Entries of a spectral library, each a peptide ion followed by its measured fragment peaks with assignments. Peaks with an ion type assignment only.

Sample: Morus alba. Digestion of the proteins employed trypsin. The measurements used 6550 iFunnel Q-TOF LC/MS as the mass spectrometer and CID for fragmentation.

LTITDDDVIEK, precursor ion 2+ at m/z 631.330
86.10 100 (imm. L/I)
187.14 79 (a(2)+)
215.14 56 (b(2)+)
524.26 39 (y(9)++)
310.21 33 (b(3)-H2O+)
934.44 28 (y(8)+)
1047.52 28 (y(9)+)
622.33 27 (parent-H2O++)
622.81 22 (parent-NH3++)
72.08 16 (imm. V)
833.38 16 (y(7)+)
429.27 13 (b(4)+)
488.31 11 (y(4)+)
328.22 9 (b(3)+)
276.15 7 (y(2)+)
Confidence: very high, 99%

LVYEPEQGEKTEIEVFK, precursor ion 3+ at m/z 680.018
185.16 100 (a(2)+)
913.45 85 (y(15)++)
86.10 74 (imm. L/I)
213.16 54 (b(2)+)
767.39 38 (y(13)++)
136.07 31 (imm. Y)
609.30 22 (y(15)+++)
831.92 16 (y(14)++)
120.08 14 (imm. F)
522.29 11 (y(4)+)
962.99 11 (y(16)++)
72.08 8 (imm. V)
823.40 6 (b(14)++)
654.36 6 (y(11)++)
258.14 6 (internal EK)
376.22 6 (b(3)+)
197.13 6 (y(3)++)
822.91 6 (y(14)-H2O++)
294.18 5 (y(2)+)
505.27 4 (b(4)+)
70.06 4 (imm. P)
Confidence: very high, 99%